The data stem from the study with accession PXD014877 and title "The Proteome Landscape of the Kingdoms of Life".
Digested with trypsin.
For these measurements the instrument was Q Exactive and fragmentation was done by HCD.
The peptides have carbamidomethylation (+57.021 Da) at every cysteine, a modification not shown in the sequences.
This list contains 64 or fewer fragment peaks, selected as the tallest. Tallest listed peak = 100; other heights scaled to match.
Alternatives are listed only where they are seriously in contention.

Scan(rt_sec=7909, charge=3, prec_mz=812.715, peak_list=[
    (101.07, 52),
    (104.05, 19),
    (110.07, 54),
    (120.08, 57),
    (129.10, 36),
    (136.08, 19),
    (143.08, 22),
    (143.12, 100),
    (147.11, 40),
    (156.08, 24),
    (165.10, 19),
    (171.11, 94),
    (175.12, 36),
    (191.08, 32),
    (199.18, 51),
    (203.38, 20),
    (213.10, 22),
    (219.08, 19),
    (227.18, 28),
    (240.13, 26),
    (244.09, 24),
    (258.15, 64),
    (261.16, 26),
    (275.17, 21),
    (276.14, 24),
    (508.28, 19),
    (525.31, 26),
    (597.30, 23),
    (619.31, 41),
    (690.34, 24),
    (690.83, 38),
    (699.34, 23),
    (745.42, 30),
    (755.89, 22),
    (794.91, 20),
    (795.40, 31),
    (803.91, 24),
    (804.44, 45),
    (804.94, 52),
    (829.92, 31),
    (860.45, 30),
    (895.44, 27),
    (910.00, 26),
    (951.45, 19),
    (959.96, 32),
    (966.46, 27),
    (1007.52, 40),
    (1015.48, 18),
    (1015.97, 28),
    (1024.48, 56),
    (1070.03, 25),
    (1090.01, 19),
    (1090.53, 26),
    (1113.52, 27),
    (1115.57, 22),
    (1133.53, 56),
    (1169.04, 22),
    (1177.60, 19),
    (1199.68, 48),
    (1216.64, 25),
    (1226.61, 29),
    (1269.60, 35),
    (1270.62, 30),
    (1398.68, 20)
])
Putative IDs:
1. VASMEEMASFHTDAYLQHLQK (prob. 99%)
Formula: C106H162N28O34S2
Calculated monoisotopic mass: 2435.1250 Da
Cleavages seen: 11 of 20
Annotated peaks: [(101.07, "Q immonium"), (104.05, "M immonium"), (110.07, "H immonium"), (120.08, "F immonium"), (129.10, "y1-18"), (136.08, "Y immonium"), (143.12, "a2"), (147.11, "y1"), (171.11, "b2"), (191.08, "int. SM-28"), (219.08, "int. SM"), (240.13, "b3-18"), (258.15, "b3"), (275.17, "y2"), (525.31, "y4"), (829.92, "y14(2+)"), (895.44, "y15(2+)"), (951.45, "y16-17(2+)"), (959.96, "y16(2+)"), (1015.48, "y17-18(2+)"), (1015.97, "y17-17(2+)"), (1024.48, "y17(2+)"), (1090.01, "y18(2+)"), (1133.53, "y19(2+)"), (1169.04, "y20(2+)"), (1216.64, "y10")]